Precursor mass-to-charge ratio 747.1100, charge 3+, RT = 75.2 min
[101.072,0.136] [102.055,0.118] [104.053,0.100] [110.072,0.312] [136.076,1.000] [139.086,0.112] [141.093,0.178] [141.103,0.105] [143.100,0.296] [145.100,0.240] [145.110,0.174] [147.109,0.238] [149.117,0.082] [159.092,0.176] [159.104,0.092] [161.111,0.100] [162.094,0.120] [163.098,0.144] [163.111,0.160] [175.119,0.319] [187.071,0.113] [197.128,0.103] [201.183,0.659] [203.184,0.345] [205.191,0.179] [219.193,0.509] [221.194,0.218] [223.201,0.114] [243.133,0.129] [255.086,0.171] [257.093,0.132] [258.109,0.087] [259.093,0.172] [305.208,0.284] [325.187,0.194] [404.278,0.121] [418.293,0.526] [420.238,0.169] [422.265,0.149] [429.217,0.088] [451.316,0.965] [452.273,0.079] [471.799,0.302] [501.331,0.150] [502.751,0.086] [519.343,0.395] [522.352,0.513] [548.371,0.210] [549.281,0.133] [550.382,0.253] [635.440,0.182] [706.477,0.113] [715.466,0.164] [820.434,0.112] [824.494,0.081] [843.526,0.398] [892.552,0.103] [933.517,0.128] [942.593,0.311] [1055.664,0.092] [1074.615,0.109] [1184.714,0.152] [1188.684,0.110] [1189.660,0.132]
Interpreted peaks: 101.072: immonium Q | 102.055: immonium E | 136.076: immonium Y | 258.109: internal-GEA | 325.187: internal-PVQ | 418.293: b1 | 451.316: y1 | 501.331: b2-H2O | 519.343: b2 | 522.352: y2 | 635.440: y3 | 706.477: y4 | 715.466: b4 | 843.526: b5 | 892.552: y6 | 942.593: b6 | 1055.664: b7 | 1184.714: b8
Peptide call: (+304.21)-LTPVQVLEYGEAIAK(+304.21) (confident)
Chemical formula: C89[13C]14H171N23[15N]2O29
Monoisotopic mass: 2238.3085 Da
Measured neutral mass: 2238.308 Da
Order not shown by the fragments: P3-V4, G10-E11

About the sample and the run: Origin (species): Homo sapiens. Conditions of this sample: material: uterosacral ligament connective tissue. Proteins were cut into peptides with trypsin. What were the spectra measured on? Q Exactive.